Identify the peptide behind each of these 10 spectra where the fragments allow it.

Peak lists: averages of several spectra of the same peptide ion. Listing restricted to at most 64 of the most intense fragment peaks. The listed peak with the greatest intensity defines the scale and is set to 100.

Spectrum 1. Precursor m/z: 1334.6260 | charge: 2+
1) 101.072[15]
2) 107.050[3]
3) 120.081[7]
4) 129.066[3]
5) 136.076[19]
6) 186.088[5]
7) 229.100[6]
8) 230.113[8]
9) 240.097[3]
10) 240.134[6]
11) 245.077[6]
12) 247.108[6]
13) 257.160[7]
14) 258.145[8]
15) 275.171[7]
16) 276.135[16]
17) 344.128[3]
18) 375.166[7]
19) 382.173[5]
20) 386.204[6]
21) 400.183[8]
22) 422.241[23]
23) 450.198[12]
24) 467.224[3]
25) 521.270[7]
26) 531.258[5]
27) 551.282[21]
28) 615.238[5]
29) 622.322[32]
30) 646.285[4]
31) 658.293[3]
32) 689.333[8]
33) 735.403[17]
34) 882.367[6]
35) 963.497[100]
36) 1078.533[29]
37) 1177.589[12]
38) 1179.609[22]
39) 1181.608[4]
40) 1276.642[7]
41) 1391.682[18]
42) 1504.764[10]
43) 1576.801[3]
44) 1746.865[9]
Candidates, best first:
  YTQGVDEQ[+0.9840]GNAIDVVDPMLAEFQK, 0.50
  YTQGVDEQGN[+0.9840]AIDVVDPMLAEFQK, 0.50
Organism: Escherichia coli
Identified fragments for the leading candidate:
275.17	y2 +QK
422.24	y3 +F
551.28	y4 +E
622.32	y5 +A
735.40	y6 +L
963.50	y8 +PM
1078.53	y9 +D
1177.59	y10 +V
1276.64	y11 +V
1391.68	y12 +D
1504.76	y13 +I
1746.87	y16 +GNA
450.20	b4
257.16	y2-H2O
258.15	y2-NH3
247.11	b2-H2O
375.17	b3-H2O
531.26	b5-H2O
646.29	b6-H2O
186.09	internal-QG
229.10	internal-PM
230.11	internal-TQ
245.08	internal-DE
276.14	internal-FQ
344.13	internal-DPM
386.20	internal-TQGV
400.18	internal-QGVD
689.33	internal-PMLAEF
101.07	imm Q
120.08	imm F
136.08	imm Y

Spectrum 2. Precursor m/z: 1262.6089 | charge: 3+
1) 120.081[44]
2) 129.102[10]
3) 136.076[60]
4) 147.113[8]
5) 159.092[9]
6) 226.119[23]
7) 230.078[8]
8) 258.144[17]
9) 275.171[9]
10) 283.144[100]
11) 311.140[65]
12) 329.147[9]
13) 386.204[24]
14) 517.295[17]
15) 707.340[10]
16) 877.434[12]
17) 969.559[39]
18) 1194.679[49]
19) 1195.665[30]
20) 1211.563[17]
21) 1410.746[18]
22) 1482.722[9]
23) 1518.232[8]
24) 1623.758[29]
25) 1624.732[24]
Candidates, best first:
  YFLDN[+0.9840]VAGWILELDRGEGIPWEGNYSSWLEQK, 0.55
Identified fragments:
147.11	y1 +K
275.17	y2 +Q
517.30	y4 +LE
877.43	y7 +SSW
1211.56	y10 +GNY
1623.76	y13 +PWE
311.14	b2 +YF
129.10	y1-H2O
258.14	y2-NH3
386.20	y3-H2O
283.14	a2
120.08	imm F
136.08	imm Y
159.09	imm W

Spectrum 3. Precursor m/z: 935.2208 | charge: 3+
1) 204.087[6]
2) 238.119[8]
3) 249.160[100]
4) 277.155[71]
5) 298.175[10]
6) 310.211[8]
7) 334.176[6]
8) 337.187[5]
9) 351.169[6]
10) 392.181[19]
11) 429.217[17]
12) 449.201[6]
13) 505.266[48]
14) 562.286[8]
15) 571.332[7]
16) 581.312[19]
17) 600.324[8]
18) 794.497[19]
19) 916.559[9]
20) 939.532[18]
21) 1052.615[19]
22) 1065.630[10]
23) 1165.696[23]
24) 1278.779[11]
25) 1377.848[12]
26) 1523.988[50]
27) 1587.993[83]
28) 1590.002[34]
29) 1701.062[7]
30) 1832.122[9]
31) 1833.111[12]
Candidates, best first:
  YILDLGPTVMLPIVIIIFSKILGM[+15.9949]K, 0.90
Mods: oxidation on M24
Monoisotopic mass: 2802.6407 Da
Matched intensity: 80%
Organism: Escherichia coli
Identified fragments:
351.17	y3 +GM[+15.9949]K
939.53	y8
1052.62	y9 +I
1165.70	y10 +I
1278.78	y11 +I
1377.85	y12 +V
1587.99	y14 +PI
794.50	y14++
1701.06	y15 +L
1832.12	y16 +M
916.56	y16++
277.16	b2 +YI
505.27	b4 +LD
1523.99	y14-CH4SO
249.16	a2
298.18	internal-PTV
310.21	internal-PIV
429.22	internal-PTVM
1833.11	y16 isotope

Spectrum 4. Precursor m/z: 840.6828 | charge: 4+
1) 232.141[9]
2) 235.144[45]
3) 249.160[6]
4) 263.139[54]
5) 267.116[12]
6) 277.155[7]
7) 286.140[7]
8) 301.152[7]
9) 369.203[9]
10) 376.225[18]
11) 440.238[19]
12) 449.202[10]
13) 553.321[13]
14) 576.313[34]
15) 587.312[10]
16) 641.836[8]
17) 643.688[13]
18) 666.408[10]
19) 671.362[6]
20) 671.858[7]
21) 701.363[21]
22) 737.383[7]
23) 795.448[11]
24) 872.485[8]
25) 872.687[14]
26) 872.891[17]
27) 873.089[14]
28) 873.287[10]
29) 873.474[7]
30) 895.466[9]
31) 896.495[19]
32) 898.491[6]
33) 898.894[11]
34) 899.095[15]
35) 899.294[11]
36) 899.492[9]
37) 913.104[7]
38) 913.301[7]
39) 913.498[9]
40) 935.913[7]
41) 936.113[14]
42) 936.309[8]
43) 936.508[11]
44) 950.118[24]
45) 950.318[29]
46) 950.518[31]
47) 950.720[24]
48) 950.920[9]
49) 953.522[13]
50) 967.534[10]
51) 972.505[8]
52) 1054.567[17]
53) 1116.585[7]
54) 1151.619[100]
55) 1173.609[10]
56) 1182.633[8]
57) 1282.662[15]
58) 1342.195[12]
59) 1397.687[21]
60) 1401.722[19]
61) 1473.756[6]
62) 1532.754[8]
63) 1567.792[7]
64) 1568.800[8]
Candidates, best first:
  VYLASAAPEIRFPN[+0.9840]VYGIDMPSATELIAHGR, 0.98
Mods: deamidation on N14
Monoisotopic mass: 3358.7020 Da
Matched intensity: 49%
Organism: Escherichia coli
Identified fragments:
232.14	y2 +GR
369.20	y3 +H
440.24	y4 +A
553.32	y5 +I
666.41	y6 +L
795.45	y7 +E
896.50	y8 +T
967.53	y9 +A
1054.57	y10 +S
1151.62	y11 +P
576.31	y11++
1282.66	y12 +M
641.84	y12++
1397.69	y13 +D
1567.79	y15 +GI
263.14	b2 +VY
376.23	b3 +L
235.14	a2
249.16	internal-YL-CO
277.16	internal-YL
286.14	internal-GID
301.15	internal-ASAA
449.20	internal-YGID
1568.80	y15 isotope

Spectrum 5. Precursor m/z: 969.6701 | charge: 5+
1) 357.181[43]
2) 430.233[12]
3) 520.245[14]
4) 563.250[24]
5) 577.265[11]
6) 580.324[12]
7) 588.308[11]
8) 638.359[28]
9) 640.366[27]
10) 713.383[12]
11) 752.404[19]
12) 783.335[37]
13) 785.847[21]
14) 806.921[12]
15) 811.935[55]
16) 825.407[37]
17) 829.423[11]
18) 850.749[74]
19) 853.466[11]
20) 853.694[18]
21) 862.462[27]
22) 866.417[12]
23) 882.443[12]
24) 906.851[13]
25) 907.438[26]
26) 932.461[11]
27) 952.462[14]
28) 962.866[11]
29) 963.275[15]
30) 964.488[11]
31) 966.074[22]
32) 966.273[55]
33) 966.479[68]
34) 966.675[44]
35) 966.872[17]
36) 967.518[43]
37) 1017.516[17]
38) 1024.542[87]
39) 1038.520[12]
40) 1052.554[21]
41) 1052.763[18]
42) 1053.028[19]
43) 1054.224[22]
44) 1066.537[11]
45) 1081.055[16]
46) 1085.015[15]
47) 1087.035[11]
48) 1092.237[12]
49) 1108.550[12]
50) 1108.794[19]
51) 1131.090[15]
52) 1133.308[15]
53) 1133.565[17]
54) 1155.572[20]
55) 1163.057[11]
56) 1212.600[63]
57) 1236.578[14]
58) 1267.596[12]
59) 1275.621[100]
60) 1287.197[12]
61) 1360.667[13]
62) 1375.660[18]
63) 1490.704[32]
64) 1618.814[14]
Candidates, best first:
  WQVSHGPFESYDHLGETNWSLLVQAVN[+0.9840]HWHEPTAALMRPFR, 0.50
  WQVSHGPFESYDHLGETN[+0.9840]WSLLVQAVNHWHEPTAALMRPFR, 0.10
Identified fragments for the leading candidate:
580.32	y10++
430.23	y11+++ +E
713.38	y12++ +H
932.46	y15++ +N[+0.9840]HW
1017.52	y17++ +AV
1131.09	y19++ +VQ
1092.24	y28+++
906.85	y39^5
785.85	b13++
866.42	y14-NH3++
966.07	parent-H2O^5
966.27	parent-NH3^5
966.48	parent-NH3^5 isotope
966.68	parent-NH3^5 2nd isotope
966.87	parent-NH3^5 3rd isotope

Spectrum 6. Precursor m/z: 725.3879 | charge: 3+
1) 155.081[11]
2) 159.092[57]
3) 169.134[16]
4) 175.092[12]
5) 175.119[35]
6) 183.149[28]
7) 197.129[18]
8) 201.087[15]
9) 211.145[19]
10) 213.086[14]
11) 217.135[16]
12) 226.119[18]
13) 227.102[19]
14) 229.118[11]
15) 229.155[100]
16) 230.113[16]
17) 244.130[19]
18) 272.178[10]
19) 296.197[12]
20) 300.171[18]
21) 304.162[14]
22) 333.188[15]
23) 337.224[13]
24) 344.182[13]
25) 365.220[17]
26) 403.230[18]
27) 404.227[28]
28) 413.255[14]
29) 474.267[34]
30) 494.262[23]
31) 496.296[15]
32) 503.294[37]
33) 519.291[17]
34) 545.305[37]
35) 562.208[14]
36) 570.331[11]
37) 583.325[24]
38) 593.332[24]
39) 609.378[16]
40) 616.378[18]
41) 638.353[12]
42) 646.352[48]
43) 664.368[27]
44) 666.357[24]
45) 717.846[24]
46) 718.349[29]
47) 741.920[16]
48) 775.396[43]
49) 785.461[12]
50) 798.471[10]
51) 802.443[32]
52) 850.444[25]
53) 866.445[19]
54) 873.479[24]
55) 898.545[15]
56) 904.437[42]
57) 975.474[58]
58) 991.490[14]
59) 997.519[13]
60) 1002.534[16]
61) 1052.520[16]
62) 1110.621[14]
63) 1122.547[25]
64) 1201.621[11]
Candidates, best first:
  WLILTIPN[+0.9840]GYEAGEIVASAR, 0.99
Mods: deamidation on N8
Monoisotopic mass: 2173.1419 Da
Matched intensity: 27%
Organism: Escherichia coli
Identified fragments:
175.12	y1 +R
333.19	y3 +SA
404.23	y4 +A
503.29	y5 +V
616.38	y6 +I
802.44	y8 +GE
873.48	y9 +A
717.85	y14++
300.17	b2 +WL
413.26	b3 +I
609.38	b5-H2O
272.18	a2
230.11	internal-ASA
562.21	internal-PN[+0.9840]GYE
159.09	imm W
718.35	y14++ isotope

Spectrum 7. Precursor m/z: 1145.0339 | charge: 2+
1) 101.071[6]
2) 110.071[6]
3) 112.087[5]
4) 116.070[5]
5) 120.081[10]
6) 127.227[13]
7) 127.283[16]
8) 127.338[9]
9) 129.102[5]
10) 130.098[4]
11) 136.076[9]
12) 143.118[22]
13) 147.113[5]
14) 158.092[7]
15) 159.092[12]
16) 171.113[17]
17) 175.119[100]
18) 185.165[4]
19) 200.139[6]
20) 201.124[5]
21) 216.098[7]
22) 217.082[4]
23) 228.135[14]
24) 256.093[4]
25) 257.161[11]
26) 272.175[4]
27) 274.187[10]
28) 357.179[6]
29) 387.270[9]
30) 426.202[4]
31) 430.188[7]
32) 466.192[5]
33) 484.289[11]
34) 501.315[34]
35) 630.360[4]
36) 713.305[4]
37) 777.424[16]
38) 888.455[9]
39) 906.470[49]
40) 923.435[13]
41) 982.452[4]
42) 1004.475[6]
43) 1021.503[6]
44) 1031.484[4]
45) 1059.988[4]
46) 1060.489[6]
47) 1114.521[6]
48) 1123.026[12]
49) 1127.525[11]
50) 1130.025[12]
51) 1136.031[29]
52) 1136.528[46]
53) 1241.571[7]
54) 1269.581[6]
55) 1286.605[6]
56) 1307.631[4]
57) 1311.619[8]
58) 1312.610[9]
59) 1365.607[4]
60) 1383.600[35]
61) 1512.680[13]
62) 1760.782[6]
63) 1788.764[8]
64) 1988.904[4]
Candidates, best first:
  AVGSETSSLQASQDEFENLVR plus a sodium ion in place of a proton (+21.982 Da), site not determined, 0.99
Organism: Escherichia coli
Identified fragments:
175.12	y1 +R
274.19	y2 +V
387.27	y3 +L
501.32	y4 +N
630.36	y5 +E
777.42	y6 +F
906.47	y7 +E
1021.50	y8 +D
1307.63	y11 +ASQ
1031.48	y18++
1059.99	y19++ +G
171.11	b2 +AV
228.14	b3 +G
466.19	b5 +SE[+21.9819]
982.45	b10
1383.60	b14
1788.76	b17 +EFE
158.09	y1-NH3
257.16	y2-NH3
484.29	y4-NH3
888.46	y7-H2O
1004.48	y8-NH3
1365.61	b14-H2O
143.12	a2
200.14	a3
1760.78	a17
1136.03	parent-H2O++
1136.53	parent-NH3++
201.12	internal-SL
216.10	internal-SQ
357.18	internal-ENL
101.07	imm Q
112.09	imm R-NH3
120.08	imm F
1060.49	y19++ isotope

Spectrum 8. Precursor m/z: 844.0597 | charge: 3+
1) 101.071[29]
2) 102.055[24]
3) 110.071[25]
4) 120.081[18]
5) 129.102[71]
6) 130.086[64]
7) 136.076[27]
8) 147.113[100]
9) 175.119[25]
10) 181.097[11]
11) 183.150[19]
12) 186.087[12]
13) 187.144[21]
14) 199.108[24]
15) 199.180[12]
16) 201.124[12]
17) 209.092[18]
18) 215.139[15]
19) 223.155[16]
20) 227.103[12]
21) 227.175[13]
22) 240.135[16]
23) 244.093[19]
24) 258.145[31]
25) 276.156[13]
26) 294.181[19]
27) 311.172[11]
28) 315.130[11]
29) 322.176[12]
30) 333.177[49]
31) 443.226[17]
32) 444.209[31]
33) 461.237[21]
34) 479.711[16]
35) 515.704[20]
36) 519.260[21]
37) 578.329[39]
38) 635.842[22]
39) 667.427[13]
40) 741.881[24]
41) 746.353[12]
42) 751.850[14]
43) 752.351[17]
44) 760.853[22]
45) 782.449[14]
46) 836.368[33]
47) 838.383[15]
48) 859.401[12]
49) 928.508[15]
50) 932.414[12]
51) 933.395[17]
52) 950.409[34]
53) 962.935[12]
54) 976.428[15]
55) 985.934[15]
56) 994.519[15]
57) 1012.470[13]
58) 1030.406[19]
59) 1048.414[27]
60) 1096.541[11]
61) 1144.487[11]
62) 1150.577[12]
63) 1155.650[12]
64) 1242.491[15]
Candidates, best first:
  EPILC[+57.0215]APNDPDDARPLSAVQGEK + a potassium ion in place of a proton (+37.956 Da) (site open), 0.75
  EPIIC[+57.0215]APNDPDDARPLSAVQGEK, carrying a potassium ion in place of a proton (+37.956 Da) at an undetermined site, 0.20
Identified fragments for the leading candidate:
147.11	y1 +K
276.16	y2 +E
333.18	y3 +G
461.24	y4 +Q
928.51	y9
1155.65	y11 +AR
578.33	y11++
635.84	y12++ +D
741.88	y14++ +PD
933.40	b8
1048.41	b9 +D
985.93	b18++
129.10	y1-H2O
130.09	y1-NH3
258.15	y2-H2O
443.23	y4-H2O
444.21	y4-NH3
1030.41	b9-H2O
1242.49	b11-H2O
838.38	parent-NH3+++
186.09	internal-QG
199.18	internal-IL-CO
201.12	internal-LS
227.18	internal-IL
315.13	internal-QGE
101.07	imm Q
102.06	imm E

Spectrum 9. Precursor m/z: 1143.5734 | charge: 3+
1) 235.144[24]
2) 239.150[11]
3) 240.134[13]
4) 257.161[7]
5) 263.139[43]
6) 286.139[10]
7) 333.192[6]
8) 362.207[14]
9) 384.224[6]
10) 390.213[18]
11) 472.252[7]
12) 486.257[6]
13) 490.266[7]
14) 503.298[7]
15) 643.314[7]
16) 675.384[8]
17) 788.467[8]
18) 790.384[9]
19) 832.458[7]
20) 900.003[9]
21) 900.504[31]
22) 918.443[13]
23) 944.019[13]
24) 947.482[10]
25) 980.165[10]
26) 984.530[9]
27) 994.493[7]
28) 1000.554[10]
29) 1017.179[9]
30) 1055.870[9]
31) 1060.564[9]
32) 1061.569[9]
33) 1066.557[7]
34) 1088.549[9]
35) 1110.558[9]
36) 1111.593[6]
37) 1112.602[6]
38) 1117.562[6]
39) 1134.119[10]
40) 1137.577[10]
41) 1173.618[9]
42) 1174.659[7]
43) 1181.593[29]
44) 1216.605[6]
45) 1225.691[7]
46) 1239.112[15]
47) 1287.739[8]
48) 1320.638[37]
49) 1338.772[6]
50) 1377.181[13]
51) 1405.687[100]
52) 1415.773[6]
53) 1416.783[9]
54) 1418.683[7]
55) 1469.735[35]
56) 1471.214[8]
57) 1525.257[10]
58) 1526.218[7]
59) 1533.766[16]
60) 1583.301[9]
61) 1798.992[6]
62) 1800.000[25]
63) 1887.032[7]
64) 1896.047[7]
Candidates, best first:
  VYVQ[+0.9840]KGIYDQFVNRLGEAMQAVQFGNPAER, 0.99
Mods: deamidation on Q4
Monoisotopic mass: 3427.6983 Da
Matched intensity: 50%
Organism: Escherichia coli
Identified fragments:
472.25	y4
643.31	y6 +GN
790.38	y7 +F
918.44	y8 +Q
1088.55	y10 +AV
1216.61	y11 +Q
1418.68	y13 +AM
994.49	y18++
1117.56	y20++ +FV
1181.59	y21++ +Q
1239.11	y22++ +D
1320.64	y23++ +Y
1377.18	y24++ +I
1405.69	y25++ +G
1469.74	y26++ +K
1110.56	y29+++ +YVQ[+0.9840]
263.14	b2 +VY
362.21	b3 +V
1525.26	y27-H2O++
235.14	a2
1137.58	parent-H2O+++

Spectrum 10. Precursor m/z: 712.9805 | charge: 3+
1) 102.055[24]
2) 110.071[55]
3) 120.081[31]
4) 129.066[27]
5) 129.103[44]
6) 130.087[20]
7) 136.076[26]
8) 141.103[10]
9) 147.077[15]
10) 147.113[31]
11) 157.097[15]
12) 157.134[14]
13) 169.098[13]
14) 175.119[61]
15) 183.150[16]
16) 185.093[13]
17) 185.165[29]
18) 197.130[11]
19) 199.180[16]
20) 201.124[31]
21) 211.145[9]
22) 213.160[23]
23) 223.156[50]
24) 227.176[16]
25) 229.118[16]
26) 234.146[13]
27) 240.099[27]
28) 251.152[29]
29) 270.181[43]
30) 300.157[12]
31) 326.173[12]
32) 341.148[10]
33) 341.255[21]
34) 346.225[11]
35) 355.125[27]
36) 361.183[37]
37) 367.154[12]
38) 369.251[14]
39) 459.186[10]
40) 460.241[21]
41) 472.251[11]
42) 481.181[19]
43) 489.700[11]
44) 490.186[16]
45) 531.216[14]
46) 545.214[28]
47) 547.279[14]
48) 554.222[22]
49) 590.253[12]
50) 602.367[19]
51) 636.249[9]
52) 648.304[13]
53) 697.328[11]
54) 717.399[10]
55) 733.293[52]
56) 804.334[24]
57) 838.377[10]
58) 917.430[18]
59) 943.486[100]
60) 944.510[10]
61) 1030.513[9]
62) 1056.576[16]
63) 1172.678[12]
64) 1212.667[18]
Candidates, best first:
  EQDAPITADQLLAPC[+57.0215]DGER + a potassium ion in place of a proton (+37.956 Da) (site open), 0.90
Organism: Escherichia coli
Identified fragments:
175.12	y1 +R
361.18	y3 +GE
636.25	y5 +C[+57.0215]D
733.29	y6 +P
367.15	y6++
804.33	y7 +A
917.43	y8 +L
1030.51	y9 +L
459.19	y4-NH3
838.38	y15-H2O++
240.10	b2-H2O
355.13	b3-H2O
102.06	a1

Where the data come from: Species sampled: Escherichia coli. The data were collected using HCD fragmentation.